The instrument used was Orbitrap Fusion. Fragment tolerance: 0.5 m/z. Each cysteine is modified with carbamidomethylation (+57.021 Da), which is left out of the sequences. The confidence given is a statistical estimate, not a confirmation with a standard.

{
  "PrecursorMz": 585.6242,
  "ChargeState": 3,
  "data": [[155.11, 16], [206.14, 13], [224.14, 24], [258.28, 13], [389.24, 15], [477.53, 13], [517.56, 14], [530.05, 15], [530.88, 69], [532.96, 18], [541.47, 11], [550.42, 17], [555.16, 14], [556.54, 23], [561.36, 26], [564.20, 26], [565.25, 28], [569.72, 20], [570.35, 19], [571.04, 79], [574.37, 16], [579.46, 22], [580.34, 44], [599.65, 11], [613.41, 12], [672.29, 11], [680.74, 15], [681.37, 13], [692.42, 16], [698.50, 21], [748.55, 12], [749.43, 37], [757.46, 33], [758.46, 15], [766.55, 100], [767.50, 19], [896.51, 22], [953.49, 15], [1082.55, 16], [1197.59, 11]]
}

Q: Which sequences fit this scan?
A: SK[Label:13C(6)15N(2)]GNYDEGFGHR[Label:13C(6)15N(4)]PHK[Label:13C(6)15N(2)]
Posterior probability: 99%

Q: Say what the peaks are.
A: {"155.11": "y1", "206.14": "b2-H2O", "224.14": "b2", "389.24": "y3", "477.53": "y8++", "599.65": "y10++", "672.29": "y11-NH3++ or y11-H2O++", "680.74": "y11++", "692.42": "y5", "749.43": "y6", "757.46": "y13-H2O++", "766.55": "y13++", "896.51": "y7", "953.49": "y8", "1082.55": "y9", "1197.59": "y10"}